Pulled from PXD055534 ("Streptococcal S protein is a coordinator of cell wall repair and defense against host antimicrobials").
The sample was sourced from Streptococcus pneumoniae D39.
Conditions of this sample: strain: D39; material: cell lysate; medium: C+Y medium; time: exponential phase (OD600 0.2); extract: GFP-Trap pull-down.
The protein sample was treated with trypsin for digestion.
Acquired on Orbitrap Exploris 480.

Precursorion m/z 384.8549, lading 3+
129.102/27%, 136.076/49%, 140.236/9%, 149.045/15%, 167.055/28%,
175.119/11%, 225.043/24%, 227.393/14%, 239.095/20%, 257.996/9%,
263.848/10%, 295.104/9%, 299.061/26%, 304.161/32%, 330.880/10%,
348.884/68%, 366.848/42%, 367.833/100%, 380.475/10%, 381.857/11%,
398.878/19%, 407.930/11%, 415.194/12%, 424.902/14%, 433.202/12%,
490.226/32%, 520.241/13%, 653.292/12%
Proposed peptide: LKEEYGEER (confidence 0.99)
Precursor error: -2.6 ppm; Matched intensity: 27%; Observed mass: 1151.543 Da; Residues whose order the peaks leave open: K2-E4
Assigned peaks: 175.119 y1 | 304.161 y2 | 433.202 y3 | 490.226 y4 | 653.292 y5 | 520.241 y8++ | 415.194 y3-H2O | 136.076 Y immonium